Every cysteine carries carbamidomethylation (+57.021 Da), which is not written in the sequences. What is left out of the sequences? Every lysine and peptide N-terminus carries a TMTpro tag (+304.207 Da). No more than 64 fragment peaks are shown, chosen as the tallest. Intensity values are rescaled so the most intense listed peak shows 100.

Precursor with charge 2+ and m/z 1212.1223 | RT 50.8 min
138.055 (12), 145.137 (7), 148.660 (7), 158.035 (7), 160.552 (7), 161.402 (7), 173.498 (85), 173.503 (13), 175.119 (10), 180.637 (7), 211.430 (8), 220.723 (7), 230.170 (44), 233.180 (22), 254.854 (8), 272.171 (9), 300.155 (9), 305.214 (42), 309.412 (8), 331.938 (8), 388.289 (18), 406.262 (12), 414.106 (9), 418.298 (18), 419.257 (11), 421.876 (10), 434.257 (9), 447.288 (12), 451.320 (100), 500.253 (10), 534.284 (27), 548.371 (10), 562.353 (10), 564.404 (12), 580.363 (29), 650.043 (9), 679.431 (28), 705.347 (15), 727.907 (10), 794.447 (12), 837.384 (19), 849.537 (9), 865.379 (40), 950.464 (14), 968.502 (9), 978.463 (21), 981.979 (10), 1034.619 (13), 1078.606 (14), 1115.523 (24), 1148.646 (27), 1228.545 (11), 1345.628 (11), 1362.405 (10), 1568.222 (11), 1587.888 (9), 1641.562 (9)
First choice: NDGNCIHMVDNGIVEK, high, 99%
Formula: C89[13C]14H169N25[15N]4O33S2
Calculated monoisotopic mass: 2422.2230 Da
Precursor mass error: +2.9 ppm
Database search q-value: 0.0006
Source protein: Rap1 GTPase-GDP dissociation stimulator 1 (Rap1gds1, A0A0G2K1D2)
Species: Rattus norvegicus
Observed mass: 2422.230 Da
Peak labels: intact tag = 305.214, b1 = 419.257, y1 = 451.320, b2 = 534.284, y2-H2O = 562.353, y2 = 580.363, y3 = 679.431, b4 = 705.347, a5 = 837.384, y5 = 849.537, b5 = 865.379, a6 = 950.464, b6 = 978.463, y7 = 1078.606, b7 = 1115.523, b8-H2O = 1228.545, b9 = 1345.628

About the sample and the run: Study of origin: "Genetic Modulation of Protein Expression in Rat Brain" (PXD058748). Source species: Rattus norvegicus. Experimental condition: material: whole brain. Cleaved with trypsin. How were the spectra acquired? On Orbitrap Fusion, using HCD.